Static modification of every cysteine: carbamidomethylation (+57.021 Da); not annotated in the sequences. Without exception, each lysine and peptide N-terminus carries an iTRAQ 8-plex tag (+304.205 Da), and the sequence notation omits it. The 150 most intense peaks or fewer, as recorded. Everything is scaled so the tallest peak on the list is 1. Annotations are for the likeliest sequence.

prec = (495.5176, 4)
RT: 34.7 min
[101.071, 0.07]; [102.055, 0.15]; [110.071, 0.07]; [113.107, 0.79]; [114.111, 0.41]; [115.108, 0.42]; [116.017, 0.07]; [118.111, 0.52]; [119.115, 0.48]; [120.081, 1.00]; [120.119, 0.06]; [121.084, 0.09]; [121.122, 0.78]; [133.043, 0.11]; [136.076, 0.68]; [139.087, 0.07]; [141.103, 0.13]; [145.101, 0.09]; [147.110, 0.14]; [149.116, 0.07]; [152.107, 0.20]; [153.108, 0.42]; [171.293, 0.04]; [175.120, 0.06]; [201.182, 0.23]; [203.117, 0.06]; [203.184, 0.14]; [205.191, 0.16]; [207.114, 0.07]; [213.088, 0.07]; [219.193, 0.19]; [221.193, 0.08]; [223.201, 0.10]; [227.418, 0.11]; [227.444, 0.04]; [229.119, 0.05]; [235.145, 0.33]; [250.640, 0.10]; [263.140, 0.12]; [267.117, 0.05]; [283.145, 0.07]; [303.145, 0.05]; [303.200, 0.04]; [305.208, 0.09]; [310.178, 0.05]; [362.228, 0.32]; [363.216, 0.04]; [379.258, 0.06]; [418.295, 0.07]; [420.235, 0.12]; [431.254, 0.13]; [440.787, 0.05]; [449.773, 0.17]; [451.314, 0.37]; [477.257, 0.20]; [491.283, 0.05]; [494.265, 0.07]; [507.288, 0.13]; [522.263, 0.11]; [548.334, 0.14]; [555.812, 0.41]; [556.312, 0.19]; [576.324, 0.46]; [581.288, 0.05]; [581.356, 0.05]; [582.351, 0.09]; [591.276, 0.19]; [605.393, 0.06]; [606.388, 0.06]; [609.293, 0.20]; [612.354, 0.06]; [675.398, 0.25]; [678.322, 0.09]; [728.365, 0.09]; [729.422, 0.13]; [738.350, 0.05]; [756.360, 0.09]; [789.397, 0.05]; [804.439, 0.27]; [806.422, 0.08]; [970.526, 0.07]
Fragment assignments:
mz,ion
451.314,y1 +K
449.773,y4 2+ +QYR
507.288,y5 2+ +D
555.812,y6 2+ +P
612.354,y7 2+ +L
362.228,b1 +G
522.263,b2 +C
609.293,b3 +S
756.360,b4 +F
591.276,b3-H2O
738.350,b4-H2O
728.365,a4
101.071,Q immonium
133.043,C(cam) immonium
136.076,Y immonium
113.107,tag reporter
114.111,tag reporter
115.108,tag reporter
118.111,tag reporter
119.115,tag reporter
120.119,tag reporter
121.122,tag reporter
556.312,y6 2+ 13C
Proposed sequence: GCSFLPDQYRK 99%
Mods: only the fixed ones
Theoretical neutral mass: 1978.0556 Da
Mass error: -7.2 ppm
Cleavages seen: 8 of 10
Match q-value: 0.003
Order not fixed by the main ion series: Q8-R10

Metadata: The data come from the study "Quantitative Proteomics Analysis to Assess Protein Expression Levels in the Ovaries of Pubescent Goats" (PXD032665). The biological source of the sample is Capra hircus. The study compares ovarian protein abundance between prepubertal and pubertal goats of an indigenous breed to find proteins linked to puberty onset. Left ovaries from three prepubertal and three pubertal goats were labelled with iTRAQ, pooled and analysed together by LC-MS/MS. Sample details: strain: Anhui white goat; material: ovary; itraq mix: prepubertal and pubertal ovaries. The protease used was trypsin. Instrument: Q Exactive HF.